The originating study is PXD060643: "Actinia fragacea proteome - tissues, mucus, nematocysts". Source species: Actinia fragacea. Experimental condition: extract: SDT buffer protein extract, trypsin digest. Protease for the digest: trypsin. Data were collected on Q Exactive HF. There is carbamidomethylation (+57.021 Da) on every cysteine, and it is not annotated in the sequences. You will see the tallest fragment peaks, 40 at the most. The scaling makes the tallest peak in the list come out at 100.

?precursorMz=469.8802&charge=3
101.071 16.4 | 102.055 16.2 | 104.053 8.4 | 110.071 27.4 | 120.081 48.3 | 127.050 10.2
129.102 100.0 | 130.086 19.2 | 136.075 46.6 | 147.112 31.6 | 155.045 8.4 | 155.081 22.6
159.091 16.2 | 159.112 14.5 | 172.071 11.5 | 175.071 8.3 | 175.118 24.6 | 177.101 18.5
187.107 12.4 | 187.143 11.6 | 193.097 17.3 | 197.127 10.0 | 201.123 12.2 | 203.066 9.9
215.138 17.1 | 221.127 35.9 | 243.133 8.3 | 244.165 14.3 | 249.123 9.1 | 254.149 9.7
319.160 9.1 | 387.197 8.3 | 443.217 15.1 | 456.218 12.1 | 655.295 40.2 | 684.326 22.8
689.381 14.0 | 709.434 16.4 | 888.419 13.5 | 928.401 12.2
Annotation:
ion	m/z
y1 +K	147.112
y3 +GD	319.160
y4 +H	456.218
y6 +N[Deamidated]L	684.326
y8 +GF	888.419
b2 +GN	172.071
y1-H2O	129.102
y1-NH3	130.086
b2-NH3	155.045
imm. Q	101.071
imm. H	110.071
imm. F	120.081
imm. Y	136.075
Peptide candidates: {"GNQGYGFN[Deamidated]LHGDK": "95%"}
Calculated monoisotopic mass: 1406.6215 Da
Error: -1.9 ppm
Order not fixed by the main ion series: G1-N2, Q3-Y5, G6-F7, N8-L9, G11-D12